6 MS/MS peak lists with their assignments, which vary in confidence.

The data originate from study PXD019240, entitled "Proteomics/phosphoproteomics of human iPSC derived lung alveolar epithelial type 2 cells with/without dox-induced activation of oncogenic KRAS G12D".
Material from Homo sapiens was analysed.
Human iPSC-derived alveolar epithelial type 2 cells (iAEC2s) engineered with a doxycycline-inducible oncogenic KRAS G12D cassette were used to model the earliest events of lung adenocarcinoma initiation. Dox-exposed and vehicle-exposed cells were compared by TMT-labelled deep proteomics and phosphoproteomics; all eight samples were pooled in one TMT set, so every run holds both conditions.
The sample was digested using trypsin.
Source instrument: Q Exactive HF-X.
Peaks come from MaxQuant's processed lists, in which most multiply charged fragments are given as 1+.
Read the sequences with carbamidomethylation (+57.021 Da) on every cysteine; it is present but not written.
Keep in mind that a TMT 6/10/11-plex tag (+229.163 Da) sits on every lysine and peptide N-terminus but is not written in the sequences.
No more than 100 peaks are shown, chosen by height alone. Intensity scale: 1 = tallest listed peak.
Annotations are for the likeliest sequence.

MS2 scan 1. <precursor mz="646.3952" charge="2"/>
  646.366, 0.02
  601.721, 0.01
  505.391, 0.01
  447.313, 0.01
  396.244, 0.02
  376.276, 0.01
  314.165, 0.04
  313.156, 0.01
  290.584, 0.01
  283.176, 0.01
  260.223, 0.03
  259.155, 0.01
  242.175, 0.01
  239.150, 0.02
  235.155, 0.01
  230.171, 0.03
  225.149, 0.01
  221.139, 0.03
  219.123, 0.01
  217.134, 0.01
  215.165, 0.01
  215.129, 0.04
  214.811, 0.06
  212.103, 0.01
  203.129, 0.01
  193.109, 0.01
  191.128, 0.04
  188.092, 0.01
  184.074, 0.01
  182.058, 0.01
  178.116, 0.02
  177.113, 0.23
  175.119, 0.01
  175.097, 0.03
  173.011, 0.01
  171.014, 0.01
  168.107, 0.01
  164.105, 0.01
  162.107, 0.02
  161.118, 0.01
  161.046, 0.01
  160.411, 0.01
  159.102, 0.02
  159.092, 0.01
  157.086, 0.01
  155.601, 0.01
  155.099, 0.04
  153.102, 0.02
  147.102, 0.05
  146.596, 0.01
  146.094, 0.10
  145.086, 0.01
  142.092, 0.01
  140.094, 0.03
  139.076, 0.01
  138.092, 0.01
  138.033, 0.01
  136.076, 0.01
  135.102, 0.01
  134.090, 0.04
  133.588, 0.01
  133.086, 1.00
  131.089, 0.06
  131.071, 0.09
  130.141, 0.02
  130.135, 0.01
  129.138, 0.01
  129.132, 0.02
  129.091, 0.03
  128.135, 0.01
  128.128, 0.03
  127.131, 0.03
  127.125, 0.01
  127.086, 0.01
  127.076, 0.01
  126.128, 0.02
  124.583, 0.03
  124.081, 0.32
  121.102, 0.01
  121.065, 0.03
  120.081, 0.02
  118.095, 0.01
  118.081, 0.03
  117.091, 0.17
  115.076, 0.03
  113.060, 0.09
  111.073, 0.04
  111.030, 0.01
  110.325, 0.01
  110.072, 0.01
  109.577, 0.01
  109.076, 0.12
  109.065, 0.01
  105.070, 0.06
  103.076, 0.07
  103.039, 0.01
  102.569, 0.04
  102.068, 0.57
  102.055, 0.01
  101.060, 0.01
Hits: no confident match

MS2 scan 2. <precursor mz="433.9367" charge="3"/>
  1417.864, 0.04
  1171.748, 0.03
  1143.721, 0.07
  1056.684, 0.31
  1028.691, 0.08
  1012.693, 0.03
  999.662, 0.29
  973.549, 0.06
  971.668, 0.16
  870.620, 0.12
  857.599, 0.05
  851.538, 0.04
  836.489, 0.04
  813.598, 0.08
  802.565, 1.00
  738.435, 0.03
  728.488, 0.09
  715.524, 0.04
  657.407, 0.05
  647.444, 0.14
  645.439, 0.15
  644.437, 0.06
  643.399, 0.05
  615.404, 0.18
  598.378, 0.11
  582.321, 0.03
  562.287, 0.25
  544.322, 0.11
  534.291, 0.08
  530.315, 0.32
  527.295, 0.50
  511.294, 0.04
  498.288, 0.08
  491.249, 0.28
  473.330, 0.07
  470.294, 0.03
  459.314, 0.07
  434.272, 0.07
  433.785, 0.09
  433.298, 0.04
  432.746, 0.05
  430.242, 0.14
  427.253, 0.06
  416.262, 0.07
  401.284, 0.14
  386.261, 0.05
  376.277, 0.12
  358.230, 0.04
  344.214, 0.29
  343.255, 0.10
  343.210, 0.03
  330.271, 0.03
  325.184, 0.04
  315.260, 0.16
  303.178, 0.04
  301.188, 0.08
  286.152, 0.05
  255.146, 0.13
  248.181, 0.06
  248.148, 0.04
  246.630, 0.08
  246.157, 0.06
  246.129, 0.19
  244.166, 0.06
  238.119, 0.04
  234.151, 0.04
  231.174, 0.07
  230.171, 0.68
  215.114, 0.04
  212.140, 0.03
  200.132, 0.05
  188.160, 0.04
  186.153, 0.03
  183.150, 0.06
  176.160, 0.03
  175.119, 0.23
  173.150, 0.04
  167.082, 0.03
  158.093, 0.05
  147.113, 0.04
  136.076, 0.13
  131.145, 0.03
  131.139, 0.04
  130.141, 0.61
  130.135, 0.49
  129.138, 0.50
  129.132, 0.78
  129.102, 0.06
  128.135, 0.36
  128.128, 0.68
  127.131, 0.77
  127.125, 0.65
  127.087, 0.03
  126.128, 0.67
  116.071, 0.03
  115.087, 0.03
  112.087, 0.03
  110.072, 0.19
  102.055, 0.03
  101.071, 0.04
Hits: no reliable match

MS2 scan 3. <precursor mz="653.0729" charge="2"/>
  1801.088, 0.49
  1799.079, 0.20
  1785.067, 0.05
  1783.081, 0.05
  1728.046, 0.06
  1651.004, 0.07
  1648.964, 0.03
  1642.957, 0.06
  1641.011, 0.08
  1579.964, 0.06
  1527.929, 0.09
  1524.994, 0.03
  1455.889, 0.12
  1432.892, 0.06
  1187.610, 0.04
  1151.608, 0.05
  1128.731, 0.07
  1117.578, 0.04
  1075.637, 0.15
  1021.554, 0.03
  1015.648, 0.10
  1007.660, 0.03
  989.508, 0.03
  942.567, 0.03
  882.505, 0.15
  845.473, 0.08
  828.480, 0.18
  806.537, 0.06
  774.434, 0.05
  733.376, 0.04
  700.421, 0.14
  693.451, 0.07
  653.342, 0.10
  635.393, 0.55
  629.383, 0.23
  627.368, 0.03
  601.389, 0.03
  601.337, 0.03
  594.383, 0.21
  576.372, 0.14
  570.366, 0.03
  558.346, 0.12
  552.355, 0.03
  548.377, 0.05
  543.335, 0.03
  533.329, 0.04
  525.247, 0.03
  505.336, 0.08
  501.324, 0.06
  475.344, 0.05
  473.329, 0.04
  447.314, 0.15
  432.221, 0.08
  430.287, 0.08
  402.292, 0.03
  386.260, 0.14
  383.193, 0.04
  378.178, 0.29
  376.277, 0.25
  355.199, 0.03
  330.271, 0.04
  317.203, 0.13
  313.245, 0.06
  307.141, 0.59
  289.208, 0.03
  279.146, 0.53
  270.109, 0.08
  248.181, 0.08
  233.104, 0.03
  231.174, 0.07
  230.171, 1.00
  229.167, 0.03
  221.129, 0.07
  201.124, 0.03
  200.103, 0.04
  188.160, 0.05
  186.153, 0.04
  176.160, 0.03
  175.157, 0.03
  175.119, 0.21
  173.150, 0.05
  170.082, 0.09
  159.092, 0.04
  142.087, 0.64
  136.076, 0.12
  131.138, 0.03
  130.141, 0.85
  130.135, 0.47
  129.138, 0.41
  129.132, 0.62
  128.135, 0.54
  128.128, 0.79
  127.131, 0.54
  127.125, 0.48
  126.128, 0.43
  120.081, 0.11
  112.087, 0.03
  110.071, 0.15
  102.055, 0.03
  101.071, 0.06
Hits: no reliable match

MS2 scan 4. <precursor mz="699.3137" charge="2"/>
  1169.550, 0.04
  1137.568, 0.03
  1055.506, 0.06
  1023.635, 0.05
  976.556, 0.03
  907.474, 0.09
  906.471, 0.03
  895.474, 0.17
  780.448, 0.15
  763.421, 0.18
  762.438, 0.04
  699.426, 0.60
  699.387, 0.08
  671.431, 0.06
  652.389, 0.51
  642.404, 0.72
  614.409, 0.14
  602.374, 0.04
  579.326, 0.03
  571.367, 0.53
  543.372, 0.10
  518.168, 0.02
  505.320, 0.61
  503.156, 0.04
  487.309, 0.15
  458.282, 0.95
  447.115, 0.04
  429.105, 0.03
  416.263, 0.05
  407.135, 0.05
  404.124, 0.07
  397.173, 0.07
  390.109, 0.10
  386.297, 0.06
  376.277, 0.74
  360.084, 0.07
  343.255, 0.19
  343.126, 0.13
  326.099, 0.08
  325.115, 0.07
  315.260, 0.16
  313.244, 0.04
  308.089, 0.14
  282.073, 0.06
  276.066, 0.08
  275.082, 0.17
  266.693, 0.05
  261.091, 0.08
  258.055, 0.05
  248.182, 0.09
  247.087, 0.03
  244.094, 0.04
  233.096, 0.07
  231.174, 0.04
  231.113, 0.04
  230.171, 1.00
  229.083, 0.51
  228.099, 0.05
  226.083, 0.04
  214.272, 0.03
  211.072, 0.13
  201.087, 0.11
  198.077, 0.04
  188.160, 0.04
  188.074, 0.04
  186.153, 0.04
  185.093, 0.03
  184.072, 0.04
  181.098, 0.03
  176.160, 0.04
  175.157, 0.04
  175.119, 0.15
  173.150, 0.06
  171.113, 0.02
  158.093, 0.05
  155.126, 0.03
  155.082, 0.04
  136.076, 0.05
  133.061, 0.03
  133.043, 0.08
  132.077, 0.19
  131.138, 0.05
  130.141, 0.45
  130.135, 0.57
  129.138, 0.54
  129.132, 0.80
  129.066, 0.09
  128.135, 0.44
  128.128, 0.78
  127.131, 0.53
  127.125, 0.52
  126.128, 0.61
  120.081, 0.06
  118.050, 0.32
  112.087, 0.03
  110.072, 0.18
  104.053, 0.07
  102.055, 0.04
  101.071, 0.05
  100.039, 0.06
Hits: no confident match

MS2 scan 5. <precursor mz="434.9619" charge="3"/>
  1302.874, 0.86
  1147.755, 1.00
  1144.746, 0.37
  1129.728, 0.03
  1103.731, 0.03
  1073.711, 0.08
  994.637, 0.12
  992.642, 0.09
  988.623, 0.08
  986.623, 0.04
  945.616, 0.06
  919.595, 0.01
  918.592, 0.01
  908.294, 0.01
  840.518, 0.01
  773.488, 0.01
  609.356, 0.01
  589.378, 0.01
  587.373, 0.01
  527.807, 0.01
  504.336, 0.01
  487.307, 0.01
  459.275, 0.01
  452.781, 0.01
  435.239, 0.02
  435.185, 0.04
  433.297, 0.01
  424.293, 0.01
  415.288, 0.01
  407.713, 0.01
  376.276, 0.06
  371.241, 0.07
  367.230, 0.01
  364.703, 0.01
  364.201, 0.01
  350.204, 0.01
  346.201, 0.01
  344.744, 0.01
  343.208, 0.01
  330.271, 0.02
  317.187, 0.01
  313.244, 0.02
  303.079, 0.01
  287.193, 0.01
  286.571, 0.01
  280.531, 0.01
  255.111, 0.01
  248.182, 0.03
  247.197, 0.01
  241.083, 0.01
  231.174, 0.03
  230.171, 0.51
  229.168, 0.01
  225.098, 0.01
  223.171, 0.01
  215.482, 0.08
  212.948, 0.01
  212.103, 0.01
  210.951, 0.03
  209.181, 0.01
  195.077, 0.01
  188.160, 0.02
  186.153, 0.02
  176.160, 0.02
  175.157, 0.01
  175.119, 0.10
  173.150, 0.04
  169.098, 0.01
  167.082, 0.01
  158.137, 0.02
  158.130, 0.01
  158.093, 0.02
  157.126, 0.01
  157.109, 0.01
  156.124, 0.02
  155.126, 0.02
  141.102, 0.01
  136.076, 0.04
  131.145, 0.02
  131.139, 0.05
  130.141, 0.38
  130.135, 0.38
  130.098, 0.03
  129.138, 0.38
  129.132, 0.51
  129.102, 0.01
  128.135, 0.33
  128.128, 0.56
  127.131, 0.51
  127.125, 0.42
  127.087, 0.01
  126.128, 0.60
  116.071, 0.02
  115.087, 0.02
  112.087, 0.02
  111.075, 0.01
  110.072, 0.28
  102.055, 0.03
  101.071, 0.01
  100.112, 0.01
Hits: unknown

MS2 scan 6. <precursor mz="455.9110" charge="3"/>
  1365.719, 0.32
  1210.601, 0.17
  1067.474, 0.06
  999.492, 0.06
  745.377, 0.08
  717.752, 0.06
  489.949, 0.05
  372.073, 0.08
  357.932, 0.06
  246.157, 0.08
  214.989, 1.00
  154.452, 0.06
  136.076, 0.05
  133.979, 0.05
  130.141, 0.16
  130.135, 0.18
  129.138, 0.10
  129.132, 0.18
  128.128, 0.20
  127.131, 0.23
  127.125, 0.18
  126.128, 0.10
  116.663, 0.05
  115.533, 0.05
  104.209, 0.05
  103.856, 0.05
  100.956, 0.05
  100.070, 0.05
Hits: unassigned